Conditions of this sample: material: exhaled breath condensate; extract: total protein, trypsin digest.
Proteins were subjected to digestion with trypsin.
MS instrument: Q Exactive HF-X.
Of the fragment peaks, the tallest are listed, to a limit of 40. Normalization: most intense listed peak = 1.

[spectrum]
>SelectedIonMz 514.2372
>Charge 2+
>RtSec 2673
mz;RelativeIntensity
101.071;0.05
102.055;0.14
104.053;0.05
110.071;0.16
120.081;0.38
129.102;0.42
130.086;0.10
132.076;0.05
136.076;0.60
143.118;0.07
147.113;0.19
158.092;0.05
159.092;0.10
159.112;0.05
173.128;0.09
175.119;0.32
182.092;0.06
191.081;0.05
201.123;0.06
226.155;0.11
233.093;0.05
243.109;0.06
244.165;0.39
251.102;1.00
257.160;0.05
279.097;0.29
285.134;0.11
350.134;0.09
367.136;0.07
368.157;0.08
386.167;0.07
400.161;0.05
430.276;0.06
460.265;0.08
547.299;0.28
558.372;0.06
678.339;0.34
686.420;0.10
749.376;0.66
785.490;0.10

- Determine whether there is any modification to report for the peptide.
  No modifications to list.

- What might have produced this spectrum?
  DYAMSWVR [very high]

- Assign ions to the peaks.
  104.053 imm M, 136.076 imm Y, 158.092 y1-NH3, 159.092 imm W, 175.119 y1, 251.102 a2, 257.160 y2-NH3, 279.097 b2, 350.134 b3, 460.265 y3, 547.299 y4, 678.339 y5, 749.376 y6

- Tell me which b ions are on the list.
  b2 and b3.

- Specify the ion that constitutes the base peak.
  It is a2 at m/z 251.102: the first 2 residues (DY), charge 1+, minus CO.

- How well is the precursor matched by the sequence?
  By calculation the m/z is 514.2369, which means an error of +0.5 ppm.

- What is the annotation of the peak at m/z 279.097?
  m/z 279.097: b2, the first 2 residues (DY), charge 1+.